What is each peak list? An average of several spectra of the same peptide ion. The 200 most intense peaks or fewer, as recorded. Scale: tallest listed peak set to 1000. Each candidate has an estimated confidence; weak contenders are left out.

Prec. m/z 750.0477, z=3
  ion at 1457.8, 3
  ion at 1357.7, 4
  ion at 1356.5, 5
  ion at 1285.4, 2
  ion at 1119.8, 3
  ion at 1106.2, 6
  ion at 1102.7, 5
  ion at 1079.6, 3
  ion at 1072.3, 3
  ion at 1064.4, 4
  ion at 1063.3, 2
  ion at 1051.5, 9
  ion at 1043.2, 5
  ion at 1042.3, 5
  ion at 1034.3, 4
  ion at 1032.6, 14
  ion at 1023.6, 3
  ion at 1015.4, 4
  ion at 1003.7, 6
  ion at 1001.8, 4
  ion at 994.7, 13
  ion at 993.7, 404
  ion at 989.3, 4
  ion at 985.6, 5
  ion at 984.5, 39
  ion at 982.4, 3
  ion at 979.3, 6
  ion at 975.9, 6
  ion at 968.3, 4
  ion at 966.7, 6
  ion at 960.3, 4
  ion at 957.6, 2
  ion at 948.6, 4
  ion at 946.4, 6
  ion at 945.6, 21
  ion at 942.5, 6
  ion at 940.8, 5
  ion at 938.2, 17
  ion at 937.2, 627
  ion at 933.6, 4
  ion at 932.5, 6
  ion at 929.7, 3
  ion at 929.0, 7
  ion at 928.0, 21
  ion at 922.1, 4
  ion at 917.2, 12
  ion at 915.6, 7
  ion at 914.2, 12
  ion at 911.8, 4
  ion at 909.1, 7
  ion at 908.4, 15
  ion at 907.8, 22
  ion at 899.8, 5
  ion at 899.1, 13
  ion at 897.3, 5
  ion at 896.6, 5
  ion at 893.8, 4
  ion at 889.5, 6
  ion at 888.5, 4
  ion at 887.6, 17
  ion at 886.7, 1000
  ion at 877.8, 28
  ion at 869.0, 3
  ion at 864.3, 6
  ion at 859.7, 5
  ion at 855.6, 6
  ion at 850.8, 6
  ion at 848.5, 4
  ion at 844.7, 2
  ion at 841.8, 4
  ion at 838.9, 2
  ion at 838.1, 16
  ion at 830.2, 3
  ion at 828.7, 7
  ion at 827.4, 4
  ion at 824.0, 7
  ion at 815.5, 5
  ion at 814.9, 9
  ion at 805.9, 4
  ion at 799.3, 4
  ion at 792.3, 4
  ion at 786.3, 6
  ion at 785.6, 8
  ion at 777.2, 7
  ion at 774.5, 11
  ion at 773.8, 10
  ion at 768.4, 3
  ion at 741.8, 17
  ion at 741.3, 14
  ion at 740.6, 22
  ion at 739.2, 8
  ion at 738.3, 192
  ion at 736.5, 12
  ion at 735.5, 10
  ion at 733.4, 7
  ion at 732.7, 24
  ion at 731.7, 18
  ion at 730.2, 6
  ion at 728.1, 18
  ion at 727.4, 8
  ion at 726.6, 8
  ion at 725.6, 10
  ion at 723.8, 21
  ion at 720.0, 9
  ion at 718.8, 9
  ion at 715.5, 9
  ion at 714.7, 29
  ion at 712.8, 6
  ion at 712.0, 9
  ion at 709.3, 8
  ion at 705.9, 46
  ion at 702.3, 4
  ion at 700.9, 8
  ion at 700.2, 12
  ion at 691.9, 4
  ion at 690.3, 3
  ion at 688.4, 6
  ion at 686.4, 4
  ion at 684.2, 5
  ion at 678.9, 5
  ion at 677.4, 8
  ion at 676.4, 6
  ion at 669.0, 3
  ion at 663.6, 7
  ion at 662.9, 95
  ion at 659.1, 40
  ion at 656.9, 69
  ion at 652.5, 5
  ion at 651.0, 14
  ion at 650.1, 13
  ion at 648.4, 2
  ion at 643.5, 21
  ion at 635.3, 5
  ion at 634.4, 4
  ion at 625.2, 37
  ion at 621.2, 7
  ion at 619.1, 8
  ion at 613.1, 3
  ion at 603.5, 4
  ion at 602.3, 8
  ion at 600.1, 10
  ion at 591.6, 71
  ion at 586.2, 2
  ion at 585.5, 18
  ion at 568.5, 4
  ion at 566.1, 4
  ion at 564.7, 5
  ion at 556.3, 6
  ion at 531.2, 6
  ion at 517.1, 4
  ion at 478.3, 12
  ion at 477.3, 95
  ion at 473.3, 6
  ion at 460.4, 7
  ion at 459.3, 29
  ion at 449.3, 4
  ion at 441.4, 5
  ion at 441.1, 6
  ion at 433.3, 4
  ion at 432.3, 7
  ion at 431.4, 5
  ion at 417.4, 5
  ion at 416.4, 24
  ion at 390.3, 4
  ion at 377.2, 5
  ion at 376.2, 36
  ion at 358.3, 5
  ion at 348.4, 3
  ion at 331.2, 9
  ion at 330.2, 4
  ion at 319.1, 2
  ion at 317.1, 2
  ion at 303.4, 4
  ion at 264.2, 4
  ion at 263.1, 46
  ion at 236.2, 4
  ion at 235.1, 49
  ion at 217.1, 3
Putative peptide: DFLTPQTEFHSPVFADVGIK (0.99)
Calculated monoisotopic mass: 2247.1212 Da
Protein: Probable glutamate--tRNA ligase, cytoplasmic (gus1, O13775)
Location: 652-671
Stretches of unproven order: D1-F2, P5-E8, F9-S11, P12-D16, V17-K20
Identified fragments: 416.4: y_4; 945.6: y_9; 659.1: y_12^2+; 886.7: y_16^2+; 591.6: y_16^3+; 937.2: y_17^2+; 625.2: y_17^3+; 993.7: y_18^2+; 662.9: y_18^3+; 263.1: b_2; 376.2: b_3; 477.3: b_4; 928.0: y_17-H2O^2+; 984.5: y_18-H2O^2+; 459.3: b_4-H2O; 643.5: b_11-H2O^2+; 235.1: a_2; 377.2: b_3 iso1; 417.4: y_4 iso1; 460.4: b_4-H2O iso1; 478.3: b_4 iso1; 946.4: y_9 iso1

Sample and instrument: The biological material was derived from Schizosaccharomyces pombe. Acquired with CID fragmentation. MS2 resolution: low (0.5 m/z tolerance).